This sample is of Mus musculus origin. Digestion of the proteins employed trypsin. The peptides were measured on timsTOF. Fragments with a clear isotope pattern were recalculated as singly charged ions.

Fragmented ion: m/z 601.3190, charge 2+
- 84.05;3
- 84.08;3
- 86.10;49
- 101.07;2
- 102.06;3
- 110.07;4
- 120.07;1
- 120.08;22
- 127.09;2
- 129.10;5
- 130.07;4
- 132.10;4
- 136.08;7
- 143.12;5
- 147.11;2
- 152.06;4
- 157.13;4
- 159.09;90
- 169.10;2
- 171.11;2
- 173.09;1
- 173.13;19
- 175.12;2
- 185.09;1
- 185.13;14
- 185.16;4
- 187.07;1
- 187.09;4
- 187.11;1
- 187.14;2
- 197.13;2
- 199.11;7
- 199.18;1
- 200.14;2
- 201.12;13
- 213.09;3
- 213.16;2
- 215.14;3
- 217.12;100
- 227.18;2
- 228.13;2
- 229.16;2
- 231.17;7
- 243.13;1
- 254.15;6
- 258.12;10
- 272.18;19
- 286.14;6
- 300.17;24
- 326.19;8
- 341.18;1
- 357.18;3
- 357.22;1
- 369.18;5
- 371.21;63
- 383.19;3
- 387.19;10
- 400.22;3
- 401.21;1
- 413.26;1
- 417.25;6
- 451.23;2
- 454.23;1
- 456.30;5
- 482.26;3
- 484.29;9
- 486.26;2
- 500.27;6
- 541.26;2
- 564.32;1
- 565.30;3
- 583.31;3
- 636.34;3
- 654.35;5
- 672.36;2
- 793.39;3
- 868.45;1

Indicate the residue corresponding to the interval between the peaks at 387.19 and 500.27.
For a gap of 113.08, the match is leucine or isoleucine (L/I), with residue mass 113.08.

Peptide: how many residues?
The peptide has 12 residues.

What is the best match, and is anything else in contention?
SLADLTAVDVPT
Probability: 99%

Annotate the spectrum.
86.10: imm. L/I | 102.06: y1-H2O | 120.07: y1 | 173.13: a2 | 199.11: y2-H2O | 201.12: b2 | 217.12: y2 | 254.15: b3-H2O | 286.14: internal-AVD | 369.18: b4-H2O | 387.19: b4 | 401.21: internal-ADLT | 482.26: b5-H2O | 500.27: b5 | 583.31: b6-H2O | 654.35: b7-H2O | 672.36: b7 | 868.45: b9-H2O

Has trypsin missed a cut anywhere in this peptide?
No missed sites.